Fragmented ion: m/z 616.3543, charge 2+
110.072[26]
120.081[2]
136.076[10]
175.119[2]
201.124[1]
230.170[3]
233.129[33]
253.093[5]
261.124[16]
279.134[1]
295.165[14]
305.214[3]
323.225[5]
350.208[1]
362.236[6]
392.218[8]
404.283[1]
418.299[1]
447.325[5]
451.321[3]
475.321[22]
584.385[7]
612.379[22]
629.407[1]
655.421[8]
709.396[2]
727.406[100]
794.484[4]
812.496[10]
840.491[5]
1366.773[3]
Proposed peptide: (tmtpro)-GLHDIPYL
ID confidence: 0.98
Other candidates: none found
Theoretical neutral mass: 1230.6933 Da | Backbone bonds with an ion: 6 of 7 | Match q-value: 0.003
Annotated peaks:
110.072[26] <imm. H>
120.081[2] <none>
136.076[10] <imm. Y>
175.119[2] <none>
201.124[1] <none>
230.170[3] <none>
233.129[33] <internal PY-CO>
253.093[5] <internal HD>
261.124[16] <internal PY>
279.134[1] <none>
295.165[14] <y2>
305.214[3] <whole tag>
323.225[5] <none>
350.208[1] <none>
362.236[6] <b1>
392.218[8] <y3>
404.283[1] <none>
418.299[1] <none>
447.325[5] <a2>
451.321[3] <none>
475.321[22] <b2>
584.385[7] <a3>
612.379[22] <b3>
629.407[1] <none>
655.421[8] <none>
709.396[2] <b4-H2O>
727.406[100] <b4>
794.484[4] <none>
812.496[10] <a5>
840.491[5] <b5>
1366.773[3] <none>

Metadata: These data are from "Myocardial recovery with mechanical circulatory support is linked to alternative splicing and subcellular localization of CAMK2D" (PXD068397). Biological source: Homo sapiens. Proteins were proteolysed with trypsin. Instrument | Q Exactive HF-X. Fragments with a clear isotope pattern were recalculated as singly charged ions.